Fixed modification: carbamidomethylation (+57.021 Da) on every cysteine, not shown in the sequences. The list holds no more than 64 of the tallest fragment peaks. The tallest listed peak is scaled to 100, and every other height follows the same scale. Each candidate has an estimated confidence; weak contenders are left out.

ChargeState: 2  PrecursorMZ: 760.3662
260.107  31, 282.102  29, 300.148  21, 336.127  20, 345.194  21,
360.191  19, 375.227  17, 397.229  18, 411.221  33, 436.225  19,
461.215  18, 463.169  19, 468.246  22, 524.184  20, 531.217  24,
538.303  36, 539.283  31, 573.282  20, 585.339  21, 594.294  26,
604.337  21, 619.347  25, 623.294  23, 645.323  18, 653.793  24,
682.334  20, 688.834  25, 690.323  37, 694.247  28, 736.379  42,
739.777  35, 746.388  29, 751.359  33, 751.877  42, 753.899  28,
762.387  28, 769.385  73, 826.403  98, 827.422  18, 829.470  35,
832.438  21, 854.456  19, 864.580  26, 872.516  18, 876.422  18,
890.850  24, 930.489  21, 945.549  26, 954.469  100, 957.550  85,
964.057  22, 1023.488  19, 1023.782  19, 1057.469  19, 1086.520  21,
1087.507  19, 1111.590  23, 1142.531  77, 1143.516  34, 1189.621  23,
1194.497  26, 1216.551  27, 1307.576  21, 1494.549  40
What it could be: {"ITYGMQGSSGYSLR": 0.90}
PTMs: none
Molecular formula: C65H102N18O22S
Calculated monoisotopic mass: 1518.7137 Da
Precursor error: +2.7 ppm
From protein: Plasma kallikrein (Klkb1, P26262)
Taxon: Mus musculus
Residues the ladder does not order: I1-Y3, G4-M5, S8-G10, Y11-R14
Ions assigned: 538.303 is y4; 769.385 is y7; 826.403 is y8; 954.469 is y9; 1142.531 is y11; 751.359 is b7; 360.191 is b3-18

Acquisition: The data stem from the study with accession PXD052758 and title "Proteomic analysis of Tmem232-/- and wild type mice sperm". The biological source of the sample is Mus musculus. The sample: material: sperm from caudal epididymis; time: 8 weeks old; multiplexed genotypes: Tmem232 knockout and wild type. Protease used: trypsin. Which instrument? timsTOF Pro. Note that fragments of known charge are reported as if singly charged.